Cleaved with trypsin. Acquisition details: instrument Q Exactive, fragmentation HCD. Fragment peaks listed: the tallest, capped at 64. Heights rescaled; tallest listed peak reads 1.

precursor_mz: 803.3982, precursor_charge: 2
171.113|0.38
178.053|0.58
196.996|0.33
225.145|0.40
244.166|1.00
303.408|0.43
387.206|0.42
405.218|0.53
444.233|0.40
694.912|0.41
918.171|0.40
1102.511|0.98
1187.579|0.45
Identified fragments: 244.166 -> y2, 1102.511 -> y10, 171.113 -> b2, 405.218 -> b4, 387.206 -> b4-H2O
Plausible peptides:
1) VASFVSNQANTQDPK: 0.90
Mass error: +1.5 ppm
Explained intensity: 49%
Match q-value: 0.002
Residues the ladder does not order: V1-A2, S3-F4, S6-D13, P14-K15